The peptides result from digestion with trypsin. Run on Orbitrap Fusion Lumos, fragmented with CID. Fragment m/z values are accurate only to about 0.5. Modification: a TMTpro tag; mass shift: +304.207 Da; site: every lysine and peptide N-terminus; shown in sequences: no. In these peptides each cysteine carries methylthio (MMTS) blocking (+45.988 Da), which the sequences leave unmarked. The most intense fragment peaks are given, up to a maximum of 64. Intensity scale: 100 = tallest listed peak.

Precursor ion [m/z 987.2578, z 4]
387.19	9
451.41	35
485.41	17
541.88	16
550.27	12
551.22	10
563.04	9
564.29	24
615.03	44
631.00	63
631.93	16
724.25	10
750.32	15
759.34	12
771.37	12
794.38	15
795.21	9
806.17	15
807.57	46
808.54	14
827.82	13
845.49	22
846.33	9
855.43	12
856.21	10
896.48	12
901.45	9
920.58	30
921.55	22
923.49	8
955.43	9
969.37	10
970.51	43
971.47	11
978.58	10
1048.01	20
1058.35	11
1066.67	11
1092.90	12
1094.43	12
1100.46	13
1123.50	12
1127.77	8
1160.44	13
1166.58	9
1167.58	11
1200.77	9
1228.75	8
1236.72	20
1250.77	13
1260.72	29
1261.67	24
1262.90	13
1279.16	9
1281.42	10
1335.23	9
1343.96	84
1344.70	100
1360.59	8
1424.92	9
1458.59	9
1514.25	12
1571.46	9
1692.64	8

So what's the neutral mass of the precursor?
By the relation M = (m/z − 1.00728) × 4, M is 3945.002 Da.

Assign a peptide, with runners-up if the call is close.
{"SHDEITIQPGDIVMVDESQTGEPGWLGGELK": 0.99}

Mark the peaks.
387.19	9 b4²⁺
451.41	35 y1
485.41	17 ?
541.88	16 ?
550.27	12 ?
551.22	10 ?
563.04	9 ?
564.29	24 y2
615.03	44 b8²⁺
631.00	63 y9²⁺
631.93	16 ?
724.25	10 ?
750.32	15 y4
759.34	12 ?
771.37	12 ?
794.38	15 ?
795.21	9 ?
806.17	15 b12²⁺
807.57	46 y5
808.54	14 y5+i
827.82	13 ?
845.49	22 ?
846.33	9 ?
855.43	12 b13²⁺
856.21	10 ?
896.48	12 ?
901.45	9 ?
920.58	30 y6
921.55	22 y6+i
923.49	8 ?
955.43	9 ?
969.37	10 ?
970.51	43 b15²⁺
971.47	11 ?
978.58	10 ?
1048.01	20 ?
1058.35	11 ?
1066.67	11 ?
1092.90	12 b17²⁺
1094.43	12 ?
1100.46	13 b7
1123.50	12 ?
1127.77	8 ?
1160.44	13 ?
1166.58	9 ?
1167.58	11 ?
1200.77	9 ?
1228.75	8 b8
1236.72	20 ?
1250.77	13 b20²⁺
1260.72	29 y9
1261.67	24 y9+i
1262.90	13 ?
1279.16	9 b21²⁺
1281.42	10 ?
1335.23	9 ?
1343.96	84 b22²⁺
1344.70	100 ?
1360.59	8 ?
1424.92	9 ?
1458.59	9 ?
1514.25	12 ?
1571.46	9 ?
1692.64	8 ?

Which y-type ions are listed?
y1, y2, y4, y5, y6 and y9.